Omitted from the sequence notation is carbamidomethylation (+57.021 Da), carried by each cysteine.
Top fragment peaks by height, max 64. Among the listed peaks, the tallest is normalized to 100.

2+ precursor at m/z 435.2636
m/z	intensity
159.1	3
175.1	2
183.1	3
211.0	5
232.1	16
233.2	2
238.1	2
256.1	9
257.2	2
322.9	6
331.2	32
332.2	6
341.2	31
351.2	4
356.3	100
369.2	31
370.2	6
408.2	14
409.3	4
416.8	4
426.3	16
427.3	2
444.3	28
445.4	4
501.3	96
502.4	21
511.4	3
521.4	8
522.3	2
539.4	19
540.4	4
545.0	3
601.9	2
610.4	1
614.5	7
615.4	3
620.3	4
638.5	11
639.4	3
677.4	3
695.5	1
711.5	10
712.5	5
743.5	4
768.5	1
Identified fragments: 175.1 = y1 +R, 232.1 = y2 +G, 331.2 = y3 +V, 444.3 = y4 +I, 501.3 = y5 +G, 614.5 = y6 +L, 711.5 = y7 +P, 356.3 = y7²⁺, 159.1 = b2 +TG, 256.1 = b3 +P, 369.2 = b4 +L, 539.4 = b6 +GI, 638.5 = b7 +V, 238.1 = b3-H2O, 351.2 = b4-H2O, 408.2 = b5-H2O, 521.4 = b6-H2O, 620.3 = b7-H2O, 677.4 = b8-H2O, 370.2 = b4 isotope, 409.3 = b5-H2O isotope, 445.4 = y4 isotope, 502.4 = y5 isotope, 522.3 = b6-H2O isotope, 540.4 = b6 isotope, 615.4 = y6 isotope, 639.4 = b7 isotope, 712.5 = y7 isotope
Top candidate: TGPLGIVGR 99%
Bonds covered: 7 of 8
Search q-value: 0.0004
Precursor neutral mass: 868.513 Da

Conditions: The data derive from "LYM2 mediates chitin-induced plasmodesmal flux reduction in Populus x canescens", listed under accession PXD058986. Source species: Populus tremula x Populus alba. Sample conditions: strain: INRA 717-1B4; material: leaf; extract: chitin bead affinity pull-down, SDS-PAGE gel slice in-gel tryptic digest. For digestion, trypsin was used. Mass spectrometer used: LTQ Orbitrap Velos. MS2 resolution: low (0.5 m/z tolerance).